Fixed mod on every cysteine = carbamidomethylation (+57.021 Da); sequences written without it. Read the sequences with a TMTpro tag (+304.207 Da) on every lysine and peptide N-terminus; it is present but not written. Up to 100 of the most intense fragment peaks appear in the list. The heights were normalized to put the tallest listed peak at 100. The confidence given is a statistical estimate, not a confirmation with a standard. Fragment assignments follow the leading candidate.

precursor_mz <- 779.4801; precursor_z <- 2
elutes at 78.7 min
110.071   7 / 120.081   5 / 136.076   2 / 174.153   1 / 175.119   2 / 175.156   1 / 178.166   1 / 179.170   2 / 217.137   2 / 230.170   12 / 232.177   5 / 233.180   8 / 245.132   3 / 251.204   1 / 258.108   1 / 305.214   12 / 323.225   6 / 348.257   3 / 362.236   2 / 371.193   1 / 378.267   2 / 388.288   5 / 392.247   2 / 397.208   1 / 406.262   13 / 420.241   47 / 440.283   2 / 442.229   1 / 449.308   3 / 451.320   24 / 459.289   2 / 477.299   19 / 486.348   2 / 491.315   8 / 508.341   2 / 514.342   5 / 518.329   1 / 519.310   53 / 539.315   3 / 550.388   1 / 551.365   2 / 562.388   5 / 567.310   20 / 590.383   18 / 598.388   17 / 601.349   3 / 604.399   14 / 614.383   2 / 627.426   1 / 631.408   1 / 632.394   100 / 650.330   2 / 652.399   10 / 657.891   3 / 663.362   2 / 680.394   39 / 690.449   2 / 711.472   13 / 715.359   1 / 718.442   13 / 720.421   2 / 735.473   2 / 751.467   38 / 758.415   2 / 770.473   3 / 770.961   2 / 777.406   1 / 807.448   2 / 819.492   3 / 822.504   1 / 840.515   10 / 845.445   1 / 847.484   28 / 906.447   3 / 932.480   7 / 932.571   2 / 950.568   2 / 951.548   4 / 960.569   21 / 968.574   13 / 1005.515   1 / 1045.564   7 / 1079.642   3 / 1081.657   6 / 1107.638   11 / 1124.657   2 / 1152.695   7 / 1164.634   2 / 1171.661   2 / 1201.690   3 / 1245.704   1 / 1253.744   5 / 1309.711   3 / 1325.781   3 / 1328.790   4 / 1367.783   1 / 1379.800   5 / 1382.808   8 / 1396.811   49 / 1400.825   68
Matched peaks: 451.320 (y(1) +K), 598.388 (y(2) +F), 711.472 (y(3) +L), 840.515 (y(4) +E), 968.574 (y(5) +Q), 1081.657 (y(6) +I), 1152.695 (y(7) +A), 406.262 (b(1) +T), 477.299 (b(2) +A), 590.383 (b(3) +I), 718.442 (b(4) +Q), 847.484 (b(5) +E), 960.569 (b(6) +L), 1107.638 (b(7) +F), 822.504 (y(4)-18), 950.568 (y(5)-18), 951.548 (y(5)-17), 459.289 (b(2)-18), 378.267 (a(1)), 449.308 (a(2)), 562.388 (a(3)), 690.449 (a(4)), 819.492 (a(5)), 932.571 (a(6)), 1079.642 (a(7)), 770.473 (parent-18^2), 770.961 (parent-17^2), 371.193 (IQE internal), 442.229 (AIQE internal), 120.081 (immonium F), 305.214 (whole tag)
Proposed peptide: TAIQELFK 99%
PTMs: only the fixed ones
Calculated monoisotopic mass: 1556.9423 Da
Intensity explained: 30%
Bond coverage: 7 of 7
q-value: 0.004
Termini: one end was not made by the enzyme
Residues the ladder does not order: none

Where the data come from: Taxonomy: Rattus norvegicus. Conditions of this sample: material: hippocampus; time: aged (70 weeks old at start); tmt mix: ethanol gavage and water gavage rats; fraction: 13. Enzyme used for proteolysis: trypsin. MS used: Q Exactive HF.